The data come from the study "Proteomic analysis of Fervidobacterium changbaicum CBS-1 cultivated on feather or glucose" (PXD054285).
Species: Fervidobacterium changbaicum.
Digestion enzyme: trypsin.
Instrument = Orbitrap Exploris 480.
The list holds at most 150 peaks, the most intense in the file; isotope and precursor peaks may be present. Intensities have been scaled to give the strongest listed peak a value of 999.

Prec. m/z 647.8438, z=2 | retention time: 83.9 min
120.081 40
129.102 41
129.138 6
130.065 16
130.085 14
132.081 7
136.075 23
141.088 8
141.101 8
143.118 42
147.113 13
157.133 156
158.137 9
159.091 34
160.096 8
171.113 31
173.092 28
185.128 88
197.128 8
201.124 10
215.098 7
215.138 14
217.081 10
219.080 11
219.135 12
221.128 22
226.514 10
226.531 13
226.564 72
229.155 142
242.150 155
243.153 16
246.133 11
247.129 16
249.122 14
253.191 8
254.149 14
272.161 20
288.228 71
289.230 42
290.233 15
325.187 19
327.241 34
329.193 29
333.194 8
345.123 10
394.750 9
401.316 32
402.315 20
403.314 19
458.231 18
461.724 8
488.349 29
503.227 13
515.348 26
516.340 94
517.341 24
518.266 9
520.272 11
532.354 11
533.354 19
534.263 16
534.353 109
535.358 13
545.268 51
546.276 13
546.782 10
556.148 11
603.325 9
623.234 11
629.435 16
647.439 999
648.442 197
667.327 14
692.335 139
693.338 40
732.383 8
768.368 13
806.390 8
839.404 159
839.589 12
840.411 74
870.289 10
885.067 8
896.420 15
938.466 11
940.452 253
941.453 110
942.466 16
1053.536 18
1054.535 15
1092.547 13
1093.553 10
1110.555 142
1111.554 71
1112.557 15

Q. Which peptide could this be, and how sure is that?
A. ALGLTFFSERPG
Conf.: near certain, 99%

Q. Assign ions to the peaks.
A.
| m/z | ion |
|---|---|
| 173.09 | y2 |
| 329.19 | y3 |
| 458.23 | y4 |
| 545.27 | y5 |
| 692.34 | y6 |
| 839.40 | y7 |
| 940.45 | y8 |
| 1053.54 | y9 |
| 1110.56 | y10 |
| 185.13 | b2 |
| 242.15 | b3 |
| 461.72 | y8-H2O++ |
| 518.27 | y9-H2O++ |
| 1092.55 | y10-H2O |
| 603.33 | y11-H2O++ |
| 157.13 | a2 |
| 143.12 | internal LG-CO |
| 171.11 | internal LG |
| 197.13 | internal LT-H2O |
| 215.14 | internal LT |
| 217.08 | internal SE |
| 221.13 | internal TF-CO |
| 249.12 | internal TF |
| 254.15 | internal GLT-H2O |
| 272.16 | internal GLT |
| 120.08 | imm(F) |
| 158.14 | a2 13C |
| 243.15 | b3 13C |
| 546.28 | y5 13C |
| 693.34 | y6 13C |
| 840.41 | y7 13C |
| 941.45 | y8 13C |
| 1054.54 | y9 13C |
| 1093.55 | y10-H2O 13C |
| 1111.55 | y10 13C |
| 1112.56 | y10 13C2 |

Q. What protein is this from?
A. Alanine--glyoxylate aminotransferase family protein (CBS1_01050, A0ABX5QQ07), residues 278 to 289.

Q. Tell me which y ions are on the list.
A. y2, y3, y4, y5, y6, y7, y8, y9 and y10.

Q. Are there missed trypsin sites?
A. Zero.